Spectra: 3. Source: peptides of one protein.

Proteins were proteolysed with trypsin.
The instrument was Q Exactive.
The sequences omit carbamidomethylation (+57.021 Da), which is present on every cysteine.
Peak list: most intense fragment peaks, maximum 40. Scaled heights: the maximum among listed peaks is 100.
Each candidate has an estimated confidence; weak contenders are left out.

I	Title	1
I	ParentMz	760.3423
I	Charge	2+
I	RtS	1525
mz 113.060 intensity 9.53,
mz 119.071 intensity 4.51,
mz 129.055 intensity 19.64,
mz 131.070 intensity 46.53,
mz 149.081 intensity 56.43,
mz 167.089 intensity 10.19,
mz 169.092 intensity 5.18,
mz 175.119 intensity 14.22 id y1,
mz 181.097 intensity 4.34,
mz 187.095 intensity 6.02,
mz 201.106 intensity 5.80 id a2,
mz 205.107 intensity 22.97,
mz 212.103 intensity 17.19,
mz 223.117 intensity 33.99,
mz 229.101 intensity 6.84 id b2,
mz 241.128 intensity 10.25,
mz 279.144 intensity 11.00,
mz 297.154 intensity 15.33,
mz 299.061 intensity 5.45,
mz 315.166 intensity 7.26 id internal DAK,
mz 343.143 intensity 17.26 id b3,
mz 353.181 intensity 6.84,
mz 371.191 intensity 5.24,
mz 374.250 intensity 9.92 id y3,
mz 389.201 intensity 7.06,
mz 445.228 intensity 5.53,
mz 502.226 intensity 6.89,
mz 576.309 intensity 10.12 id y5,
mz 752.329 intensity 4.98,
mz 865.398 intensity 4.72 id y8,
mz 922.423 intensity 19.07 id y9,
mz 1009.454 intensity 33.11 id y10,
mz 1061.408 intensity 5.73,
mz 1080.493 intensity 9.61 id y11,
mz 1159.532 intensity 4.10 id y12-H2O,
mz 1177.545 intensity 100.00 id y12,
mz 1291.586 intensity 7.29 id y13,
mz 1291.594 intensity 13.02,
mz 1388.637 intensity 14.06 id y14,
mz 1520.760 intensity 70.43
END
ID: MPNPASGSSDSDAKR
Confidence: confident

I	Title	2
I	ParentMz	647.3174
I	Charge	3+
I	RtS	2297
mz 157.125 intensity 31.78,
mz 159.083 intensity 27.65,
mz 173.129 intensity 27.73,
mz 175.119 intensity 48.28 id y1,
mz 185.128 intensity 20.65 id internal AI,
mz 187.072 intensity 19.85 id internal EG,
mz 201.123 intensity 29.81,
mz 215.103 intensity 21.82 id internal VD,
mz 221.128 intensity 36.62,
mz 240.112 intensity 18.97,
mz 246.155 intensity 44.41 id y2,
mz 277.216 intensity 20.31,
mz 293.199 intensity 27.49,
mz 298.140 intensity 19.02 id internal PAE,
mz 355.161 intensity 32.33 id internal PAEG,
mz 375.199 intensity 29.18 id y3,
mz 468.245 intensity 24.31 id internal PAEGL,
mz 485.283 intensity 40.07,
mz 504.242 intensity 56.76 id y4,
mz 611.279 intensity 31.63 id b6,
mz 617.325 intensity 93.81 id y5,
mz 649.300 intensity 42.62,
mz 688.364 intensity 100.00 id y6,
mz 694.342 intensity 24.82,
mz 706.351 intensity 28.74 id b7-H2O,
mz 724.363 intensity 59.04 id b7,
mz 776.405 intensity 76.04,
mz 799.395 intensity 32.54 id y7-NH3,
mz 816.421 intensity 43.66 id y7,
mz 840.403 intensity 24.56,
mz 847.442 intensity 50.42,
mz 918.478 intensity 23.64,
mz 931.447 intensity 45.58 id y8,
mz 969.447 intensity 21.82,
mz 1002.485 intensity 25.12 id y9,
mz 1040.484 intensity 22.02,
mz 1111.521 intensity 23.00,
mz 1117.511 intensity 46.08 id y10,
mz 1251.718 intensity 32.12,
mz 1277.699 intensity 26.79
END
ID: QQPAEGLVDADQAIEEAR
Confidence: confident

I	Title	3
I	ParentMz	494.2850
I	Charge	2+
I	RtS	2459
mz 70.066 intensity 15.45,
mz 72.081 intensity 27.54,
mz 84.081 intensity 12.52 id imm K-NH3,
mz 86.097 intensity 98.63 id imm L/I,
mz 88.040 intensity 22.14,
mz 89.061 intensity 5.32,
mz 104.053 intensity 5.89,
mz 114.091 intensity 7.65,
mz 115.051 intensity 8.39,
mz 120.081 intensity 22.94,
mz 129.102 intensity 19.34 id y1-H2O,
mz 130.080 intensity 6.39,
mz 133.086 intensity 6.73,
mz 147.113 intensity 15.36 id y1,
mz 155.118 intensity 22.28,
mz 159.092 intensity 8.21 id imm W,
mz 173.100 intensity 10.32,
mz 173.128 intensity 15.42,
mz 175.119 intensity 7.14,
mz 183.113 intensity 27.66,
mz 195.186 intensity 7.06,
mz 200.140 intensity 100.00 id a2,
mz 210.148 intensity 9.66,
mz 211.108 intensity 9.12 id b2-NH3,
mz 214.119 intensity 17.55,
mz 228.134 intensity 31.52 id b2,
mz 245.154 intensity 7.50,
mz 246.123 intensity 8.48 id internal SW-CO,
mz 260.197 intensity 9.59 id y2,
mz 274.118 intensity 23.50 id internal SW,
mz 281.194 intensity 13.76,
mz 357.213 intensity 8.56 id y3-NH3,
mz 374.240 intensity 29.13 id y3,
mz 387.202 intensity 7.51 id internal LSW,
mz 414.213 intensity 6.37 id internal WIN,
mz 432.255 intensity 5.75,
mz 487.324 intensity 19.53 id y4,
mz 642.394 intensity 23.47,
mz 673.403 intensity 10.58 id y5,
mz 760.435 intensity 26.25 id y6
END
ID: NLSWINLK
Confidence: confident

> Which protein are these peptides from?
Gamma-tubulin complex component (LOC112291931, A0A2K1JIM5, Physcomitrium patens).

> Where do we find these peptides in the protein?
NLSWINLK (99-106), QQPAEGLVDADQAIEEAR (242-259), MPNPASGSSDSDAKR (462-476).

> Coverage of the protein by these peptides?
6%, that is 41 of 726 residues.